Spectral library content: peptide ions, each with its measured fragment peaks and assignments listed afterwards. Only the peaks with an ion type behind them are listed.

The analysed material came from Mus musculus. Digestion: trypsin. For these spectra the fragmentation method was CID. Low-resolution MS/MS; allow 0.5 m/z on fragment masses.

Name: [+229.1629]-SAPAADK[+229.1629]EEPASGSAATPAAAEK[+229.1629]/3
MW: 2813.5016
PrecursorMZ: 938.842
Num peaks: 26
376.3 13 y1
388.3 11 b2
615.0 26 b8²⁺
647.4 10 y4
679.3 52 b9²⁺
729.8 9 y14²⁺
742.3 53 b6
743.4 18 b6 M+1
763.3 12 b11²⁺
798.1 13 b12-H2O²⁺
815.5 89 y6
816.5 35 y6 M+1
879.3 22 b14²⁺
914.8 45 b15²⁺
916.5 22 y7
950.3 43 b16²⁺
987.4 25 y8
1000.9 100 b17²⁺
1036.9 27 y17²⁺
1084.8 10 b19²⁺
1214.6 39 y21²⁺
1220.4 16 b22²⁺
1329.6 42 a9
1357.7 11 b9
1457.7 20 y14
1458.9 17 y14 M+1
Certainty: 0.99

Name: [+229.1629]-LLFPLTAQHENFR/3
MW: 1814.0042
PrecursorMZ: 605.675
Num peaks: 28
343.3 5 b1
350.8 11 b4²⁺
351.8 17 y5²⁺
436.3 13 y3
448.9 17 b6-H2O²⁺
451.3 9 y7²⁺
456.4 36 b2
457.8 19 b6²⁺
484.3 14 b7-H2O²⁺
501.9 29 y8²⁺
547.3 5 y4-H2O
565.2 27 y4
566.1 6 y4 M+1
575.4 24 a3
599.7 100 parent-H2O³⁺
625.7 12 b9²⁺
681.6 6 b10-H2O²⁺
690.4 10 b10²⁺
702.3 41 y5
703.2 5 y5 M+1
813.4 25 b5
821.0 10 b12²⁺
830.2 47 y6
901.4 14 y7
914.5 13 b6
985.5 10 b7
1002.4 15 y8
1113.7 12 b8
Certainty: 0.99

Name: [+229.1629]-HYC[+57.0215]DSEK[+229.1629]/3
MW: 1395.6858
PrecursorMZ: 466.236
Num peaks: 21
296.8 4 y3²⁺
345.8 28 b3²⁺ or y4-NH3²⁺
367.3 15 b1
376.3 32 y1
403.4 54 b4²⁺
434.2 21 y5²⁺
437.9 15 b5-H2O²⁺
446.9 31 b5²⁺
460.4 100 parent-H2O³⁺
488.2 4 y2-NH3
502.4 14 b6-H2O²⁺ or a2
505.3 21 y2
506.4 5 y2 M+1
511.3 24 b6²⁺
515.8 12 y6²⁺
530.2 11 b2
592.3 21 y3
593.3 3 y3 M+1
690.3 5 b3
707.3 17 y4
708.3 5 y4 M+1
Certainty: 0.99

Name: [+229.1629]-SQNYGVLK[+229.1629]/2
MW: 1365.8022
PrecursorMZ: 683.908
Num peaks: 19
317.1 8 b1
376.2 28 y1
445.3 9 b2
489.3 28 y2
531.0 5 a3
559.1 15 b3
588.3 8 y3
645.4 36 y4
675.1 100 parent-H2O²⁺
694.1 9 a4
722.2 21 b4
779.2 9 b5
808.2 15 y5
850.2 7 a6
878.3 34 b6
922.3 15 y6
991.3 26 b7
992.2 5 b7 M+1
1050.4 8 y7
Certainty: 0.99